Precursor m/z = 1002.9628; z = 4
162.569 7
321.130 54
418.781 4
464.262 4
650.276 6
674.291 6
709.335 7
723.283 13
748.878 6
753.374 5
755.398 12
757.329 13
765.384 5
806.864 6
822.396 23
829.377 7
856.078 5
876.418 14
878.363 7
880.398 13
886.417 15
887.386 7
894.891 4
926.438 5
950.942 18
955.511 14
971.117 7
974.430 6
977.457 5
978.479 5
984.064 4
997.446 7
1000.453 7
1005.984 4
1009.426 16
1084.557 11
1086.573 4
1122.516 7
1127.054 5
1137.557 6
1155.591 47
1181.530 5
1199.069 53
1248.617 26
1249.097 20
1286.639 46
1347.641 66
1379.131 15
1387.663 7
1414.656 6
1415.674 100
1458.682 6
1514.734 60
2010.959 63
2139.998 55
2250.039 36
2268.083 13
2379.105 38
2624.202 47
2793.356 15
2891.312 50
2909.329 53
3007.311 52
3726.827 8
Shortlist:
1. GS(ph)LHKHELAEAMEVEQEGLVEHQPLEQDDLNFEK (strong)
Mods: phosphorylation on S2
Formula: C169H263N46O63PS
Monoisotopic mass: 4007.8248 Da
Mass error: -0.7 ppm
Bonds covered: 8 of 33
Neutral mass: 4007.822 Da
Cleavage: one end was not made by the enzyme
Order not shown by the fragments: G1-E13, G18-Q23, P24-Q27, D29-K34
Annotation:
y6	765.38
y7	880.40
y11	1347.64
y17	2010.96
y17++	1005.98
y18	2140.00
y19	2268.08
y20++	1199.07
y21++	1248.62
b13++	757.33
b14++	806.86
y12-NH3	1458.68
b9-H3PO4	955.51
b10-H3PO4	1084.56
b11-H3PO4	1155.59
b12-H3PO4	1286.64
b13-H3PO4	1415.67
b14-H3PO4	1514.73
b15-H3PO4++	822.40
b16-H3PO4++	886.42
b17-H3PO4++	950.94
b20-H2O	2250.04
b21-H2O	2379.11
b25-H3PO4++	1387.66
p-H3PO4++++	978.48

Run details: The material is from Carassius carassius. The sample: material: brain; extract: phosphopeptides (TiO2 enrichment). The proteins underwent trypsin digestion. Which instrument? Q Exactive.